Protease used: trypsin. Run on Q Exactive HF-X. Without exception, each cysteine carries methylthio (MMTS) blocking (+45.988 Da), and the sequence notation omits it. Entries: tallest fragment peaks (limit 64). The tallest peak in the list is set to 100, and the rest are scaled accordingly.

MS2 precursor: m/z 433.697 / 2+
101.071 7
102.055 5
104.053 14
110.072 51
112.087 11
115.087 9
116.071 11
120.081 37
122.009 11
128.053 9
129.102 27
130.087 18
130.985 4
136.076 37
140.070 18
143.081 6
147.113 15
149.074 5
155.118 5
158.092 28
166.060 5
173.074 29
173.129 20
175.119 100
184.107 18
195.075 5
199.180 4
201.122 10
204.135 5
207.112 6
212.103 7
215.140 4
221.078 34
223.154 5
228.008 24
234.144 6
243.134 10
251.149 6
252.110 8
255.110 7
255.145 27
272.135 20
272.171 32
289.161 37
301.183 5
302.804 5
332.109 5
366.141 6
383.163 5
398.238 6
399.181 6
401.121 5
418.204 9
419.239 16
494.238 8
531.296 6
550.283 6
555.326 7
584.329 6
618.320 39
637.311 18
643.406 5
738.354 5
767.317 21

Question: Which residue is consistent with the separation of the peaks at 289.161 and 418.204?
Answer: The separation is 129.043, consistent with glutamate (E) at residue mass 129.043.

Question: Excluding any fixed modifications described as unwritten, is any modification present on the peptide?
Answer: Negative.

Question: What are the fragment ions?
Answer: y1 (175.119), y2 (289.161), y3 (418.204), y5 (618.320), y6 (767.317), y1-NH3 (158.092), y2-NH3 (272.135), a2 (221.078), Imm-E (102.055), Imm-R-NH3 (112.087)

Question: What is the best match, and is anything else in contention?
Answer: VCSLENR
Reliability: firm

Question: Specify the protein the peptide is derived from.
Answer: Ribonucleoside-diphosphate reductase large subunit (RRM1, P23921), residues 778 to 784.

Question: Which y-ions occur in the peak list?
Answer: y1, y2, y3, y5 and y6.

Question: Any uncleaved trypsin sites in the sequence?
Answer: Missed sites: 0.